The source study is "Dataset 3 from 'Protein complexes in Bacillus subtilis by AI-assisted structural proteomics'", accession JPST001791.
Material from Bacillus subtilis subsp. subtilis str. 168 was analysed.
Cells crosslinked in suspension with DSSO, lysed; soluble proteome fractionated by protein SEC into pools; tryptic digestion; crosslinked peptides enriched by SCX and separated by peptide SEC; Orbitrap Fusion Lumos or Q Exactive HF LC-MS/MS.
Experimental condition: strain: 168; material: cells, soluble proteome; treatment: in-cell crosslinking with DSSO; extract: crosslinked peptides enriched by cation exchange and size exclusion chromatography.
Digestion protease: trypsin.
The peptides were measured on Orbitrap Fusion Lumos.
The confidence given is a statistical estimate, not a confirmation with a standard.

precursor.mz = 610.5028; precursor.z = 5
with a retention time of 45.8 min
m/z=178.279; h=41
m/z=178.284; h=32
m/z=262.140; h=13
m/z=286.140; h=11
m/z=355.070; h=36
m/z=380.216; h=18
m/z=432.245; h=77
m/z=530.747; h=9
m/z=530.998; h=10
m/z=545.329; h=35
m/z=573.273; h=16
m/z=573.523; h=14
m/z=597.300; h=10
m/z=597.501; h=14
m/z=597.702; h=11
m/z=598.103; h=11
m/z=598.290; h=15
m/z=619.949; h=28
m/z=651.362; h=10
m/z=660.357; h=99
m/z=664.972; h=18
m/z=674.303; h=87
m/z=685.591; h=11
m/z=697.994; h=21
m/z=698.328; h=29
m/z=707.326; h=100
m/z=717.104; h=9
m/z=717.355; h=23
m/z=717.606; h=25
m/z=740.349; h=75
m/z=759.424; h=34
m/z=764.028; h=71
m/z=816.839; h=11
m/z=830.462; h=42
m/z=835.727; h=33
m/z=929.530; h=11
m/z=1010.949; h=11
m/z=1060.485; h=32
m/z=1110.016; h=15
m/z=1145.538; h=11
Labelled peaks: 262.140 [y(2) +DK], 432.245 [y(4) +GI], 545.329 [y(5) +L], 660.357 [y(6) +D], 759.424 [y(7) +V], 380.216 [y(7)++], 830.462 [y(8) +A], 929.530 [y(9) +V], 619.949 [b(16)+++], 1010.949 [b(17)++ +Y], 674.303 [b(17)+++], 1060.485 [b(18)++ +V], 707.326 [b(18)+++], 1110.016 [b(19)++ +V], 740.349 [b(19)+++], 1145.538 [b(20)++ +A], 764.028 [b(20)+++], 286.140 [int. AVD]
Peptide candidates:
1) (-17.03)-QEKPHTHYAGFTPEHNYVVAVDLGIDK	highly likely, 90%
PTMs: cyclisation to pyroglutamate on the N-terminus | Monoisotopic mass: 3047.4777 Da | Explained intensity: 65% | Taxon: Bacillus subtilis | Measured neutral mass: 3047.478 Da